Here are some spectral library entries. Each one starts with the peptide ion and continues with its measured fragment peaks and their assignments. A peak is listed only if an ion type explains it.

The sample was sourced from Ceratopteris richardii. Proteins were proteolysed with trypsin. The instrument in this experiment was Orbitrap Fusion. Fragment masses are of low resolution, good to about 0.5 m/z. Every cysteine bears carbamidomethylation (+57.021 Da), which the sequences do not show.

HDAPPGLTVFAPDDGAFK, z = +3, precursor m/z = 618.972
395.20 (8) b8²⁺
435.85 (83) b9-H2O²⁺
444.80 (23) b9²⁺
484.29 (8) y9²⁺
518.39 (47) b10²⁺
533.77 (7) y10²⁺
544.70 (8) b11-H2O²⁺
553.93 (100) b11²⁺
584.39 (6) y11²⁺
602.41 (10) b12²⁺
688.28 (9) b7
749.33 (69) y7
750.27 (22) y7 13C
771.36 (17) b8-H2O
772.37 (9) b8-H2O 13C
789.32 (12) b8
790.41 (3) b8 13C
820.29 (29) y8
821.31 (10) y8 13C
854.99 (5) b17²⁺
888.41 (8) b9
967.34 (54) y9
968.40 (28) y9 13C
P(correct): 0.99

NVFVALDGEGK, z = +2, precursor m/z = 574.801
186.13 (11) a2 or y2-H2O
214.02 (14) b2
361.14 (20) b3
362.27 (5) b3 13C
390.29 (6) y4
460.13 (14) b4
505.14 (14) y5
531.29 (6) b5
565.48 (41) precursor-H2O²⁺
618.31 (10) y6
619.32 (3) y6 13C
644.35 (6) b6
689.29 (38) y7
690.41 (13) y7 13C
759.42 (5) b7
788.33 (34) y8
789.33 (11) y8 13C
935.42 (100) y9
936.41 (43) y9 13C
945.49 (9) b9
P(correct): 0.99

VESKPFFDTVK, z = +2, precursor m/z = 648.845
201.11 (3) a2
316.25 (3) b3
347.21 (8) y3
462.31 (2) y4
534.86 (51) y9²⁺
590.30 (10) y10-H2O²⁺
609.34 (3) y5
639.63 (20) precursor-H2O²⁺
853.35 (100) y7
854.42 (37) y7 13C
950.46 (9) b8
951.44 (7) b8 13C
1033.49 (2) b9-H2O
1050.49 (3) y9-H2O
1068.50 (17) y9
1069.61 (10) y9 13C
1150.61 (7) b10
1151.55 (2) b10 13C
P(correct): 0.99

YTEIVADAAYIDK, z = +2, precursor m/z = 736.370
376.18 (17) b3-H2O
479.24 (12) a4
507.14 (27) b4
538.20 (15) y4
604.39 (17) y11²⁺
606.27 (35) b5
607.24 (13) b5 13C
677.23 (32) b6
680.27 (15) y6
726.94 (67) precursor-H2O²⁺
795.42 (51) y7
796.34 (22) y7 13C
866.41 (100) y8
867.46 (37) y8 13C
934.31 (15) b9
965.40 (92) y9
966.49 (42) y9 13C
1078.59 (20) y10
1097.49 (17) b10
1207.63 (17) y11
1210.58 (12) b11
P(correct): 0.99

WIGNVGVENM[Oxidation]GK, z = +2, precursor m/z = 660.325
300.20 (13) b2
471.29 (11) b4
542.27 (11) a5
553.23 (14) b5-NH3
570.31 (29) b5
571.24 (8) b5 13C
594.19 (25) y5
709.39 (15) b7-NH3
750.24 (87) y7
751.20 (27) y7 13C
849.37 (14) y8
855.46 (11) b8
1020.38 (100) y10
1021.34 (33) y10 13C
P(correct): 0.99

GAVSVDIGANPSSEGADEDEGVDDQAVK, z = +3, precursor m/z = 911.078
642.39 (29) b7
675.26 (39) y6
676.23 (16) y6 13C
770.38 (24) b9
831.34 (46) y8
884.43 (44) b10
924.51 (24) y18²⁺
981.59 (48) y19²⁺
1017.19 (22) y20²⁺
1045.64 (100) y21²⁺
1075.41 (17) y10
1077.48 (10) b23-H2O²⁺
1102.01 (9) y22²⁺
1159.71 (24) y23²⁺
1284.62 (18) b14
1285.47 (12) b14 13C
1319.53 (13) y12
P(correct): 0.99